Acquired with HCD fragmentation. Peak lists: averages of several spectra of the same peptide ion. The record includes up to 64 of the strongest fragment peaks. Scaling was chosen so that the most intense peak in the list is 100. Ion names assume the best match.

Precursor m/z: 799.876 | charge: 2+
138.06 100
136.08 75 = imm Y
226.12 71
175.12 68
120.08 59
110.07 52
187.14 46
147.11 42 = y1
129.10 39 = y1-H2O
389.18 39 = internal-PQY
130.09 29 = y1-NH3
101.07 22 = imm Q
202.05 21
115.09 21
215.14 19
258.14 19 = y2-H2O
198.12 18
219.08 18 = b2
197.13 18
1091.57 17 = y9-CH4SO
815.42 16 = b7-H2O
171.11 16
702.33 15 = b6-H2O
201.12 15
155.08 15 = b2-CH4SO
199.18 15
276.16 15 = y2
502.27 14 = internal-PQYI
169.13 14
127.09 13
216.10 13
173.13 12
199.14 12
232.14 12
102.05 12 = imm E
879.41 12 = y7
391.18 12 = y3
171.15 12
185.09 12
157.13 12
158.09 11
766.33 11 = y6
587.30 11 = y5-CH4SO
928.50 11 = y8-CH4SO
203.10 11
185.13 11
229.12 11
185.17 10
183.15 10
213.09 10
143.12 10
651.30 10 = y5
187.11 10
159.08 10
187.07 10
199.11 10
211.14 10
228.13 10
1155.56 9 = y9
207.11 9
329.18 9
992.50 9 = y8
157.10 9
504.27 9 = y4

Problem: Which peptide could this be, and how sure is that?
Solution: {"AM[Oxidation]PQYILDM[Oxidation]LDEK": "99%"}

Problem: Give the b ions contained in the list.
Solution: b2.

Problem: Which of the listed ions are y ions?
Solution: y1, y2, y3, y4, y5, y6, y7, y8 and y9.

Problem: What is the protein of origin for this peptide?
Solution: Aspartate carbamoyltransferase catalytic subunit (pyrB, P0A786), residues 194 to 206.